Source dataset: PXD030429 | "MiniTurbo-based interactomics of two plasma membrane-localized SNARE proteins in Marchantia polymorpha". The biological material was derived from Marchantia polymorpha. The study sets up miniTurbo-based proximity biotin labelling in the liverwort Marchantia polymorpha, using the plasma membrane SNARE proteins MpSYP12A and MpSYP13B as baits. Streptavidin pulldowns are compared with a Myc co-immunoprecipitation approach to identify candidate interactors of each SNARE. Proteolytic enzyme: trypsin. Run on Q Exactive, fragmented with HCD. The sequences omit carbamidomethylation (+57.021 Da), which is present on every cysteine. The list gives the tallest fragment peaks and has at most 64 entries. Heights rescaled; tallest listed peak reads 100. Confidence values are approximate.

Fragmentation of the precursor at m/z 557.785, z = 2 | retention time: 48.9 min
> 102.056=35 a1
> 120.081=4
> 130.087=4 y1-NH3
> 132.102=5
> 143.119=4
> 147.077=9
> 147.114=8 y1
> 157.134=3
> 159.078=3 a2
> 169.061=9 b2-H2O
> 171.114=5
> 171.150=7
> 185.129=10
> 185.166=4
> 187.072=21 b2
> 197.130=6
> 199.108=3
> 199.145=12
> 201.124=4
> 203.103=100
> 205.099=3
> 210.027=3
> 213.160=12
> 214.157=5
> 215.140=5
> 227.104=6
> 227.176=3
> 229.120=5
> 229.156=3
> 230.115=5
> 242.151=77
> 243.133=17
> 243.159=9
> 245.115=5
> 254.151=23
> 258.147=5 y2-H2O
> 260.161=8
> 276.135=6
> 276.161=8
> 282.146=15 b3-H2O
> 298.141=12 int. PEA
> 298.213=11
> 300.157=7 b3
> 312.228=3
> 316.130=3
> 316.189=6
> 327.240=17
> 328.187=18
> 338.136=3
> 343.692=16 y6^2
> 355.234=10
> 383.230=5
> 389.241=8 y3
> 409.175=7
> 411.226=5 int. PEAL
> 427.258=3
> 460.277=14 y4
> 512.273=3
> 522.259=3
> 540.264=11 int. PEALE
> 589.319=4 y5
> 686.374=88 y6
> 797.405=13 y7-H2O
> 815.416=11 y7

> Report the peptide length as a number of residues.
A total of 10 residues.

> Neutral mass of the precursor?
Neutral mass: 1113.555 Da; formula: (m/z − 1.00728) × 2.

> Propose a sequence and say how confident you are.
EGLEPEALEK [99%]